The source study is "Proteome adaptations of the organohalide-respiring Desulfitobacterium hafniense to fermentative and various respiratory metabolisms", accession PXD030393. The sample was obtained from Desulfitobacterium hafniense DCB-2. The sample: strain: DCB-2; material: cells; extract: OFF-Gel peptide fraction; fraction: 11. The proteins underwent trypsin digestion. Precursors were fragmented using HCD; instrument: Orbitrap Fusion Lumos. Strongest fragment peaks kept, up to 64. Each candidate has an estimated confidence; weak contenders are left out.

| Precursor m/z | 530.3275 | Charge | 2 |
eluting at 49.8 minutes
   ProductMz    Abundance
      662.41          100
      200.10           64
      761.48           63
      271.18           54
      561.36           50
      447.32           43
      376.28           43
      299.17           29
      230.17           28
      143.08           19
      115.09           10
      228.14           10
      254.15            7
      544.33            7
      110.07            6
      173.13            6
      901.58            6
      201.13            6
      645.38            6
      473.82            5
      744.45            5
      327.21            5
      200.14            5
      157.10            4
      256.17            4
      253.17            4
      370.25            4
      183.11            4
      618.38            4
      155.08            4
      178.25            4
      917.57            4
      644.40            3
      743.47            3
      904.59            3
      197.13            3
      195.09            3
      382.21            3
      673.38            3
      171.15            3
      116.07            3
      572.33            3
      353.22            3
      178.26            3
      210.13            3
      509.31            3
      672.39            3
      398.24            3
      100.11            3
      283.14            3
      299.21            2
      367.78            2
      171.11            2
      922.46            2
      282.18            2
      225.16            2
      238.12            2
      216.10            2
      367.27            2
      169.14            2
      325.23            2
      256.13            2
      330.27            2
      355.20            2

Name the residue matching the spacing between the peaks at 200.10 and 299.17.
The gap equals 99.07 and corresponds to valine (V), which has a residue mass of 99.07.

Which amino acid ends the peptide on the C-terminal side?
K (lysine).

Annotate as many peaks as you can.
115.09 a2
143.08 b2
157.10 int. GV
173.13 int. VT-CO
183.11 int. VT-H2O
200.10 b3
201.13 int. VT
216.10 int. TN
228.14 int. AGV
230.17 tag ion
256.17 int. GVV
271.18 a4
299.17 b4
327.21 int. AGVV
370.25 a5
376.28 y1
398.24 b5
447.32 y2
544.33 y3-NH3
561.36 y3
644.40 y4-H2O
645.38 y4-NH3
662.41 y4
743.47 y5-H2O
744.45 y5-NH3
761.48 y5
917.57 y7

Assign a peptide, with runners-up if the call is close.
AAGVVTNAK[TMT6plex] - very high

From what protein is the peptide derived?
Prepilin-type N-terminal cleavage/methylation domain-containing protein (Dhaf_3556, B8FQB3), residues 42 to 50.

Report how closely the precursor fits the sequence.
Since the calculated m/z is 530.3216, the error works out to +11.1 ppm.

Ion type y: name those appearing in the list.
y1, y2, y3, y4, y5 and y7.

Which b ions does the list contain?
b2, b3, b4 and b5.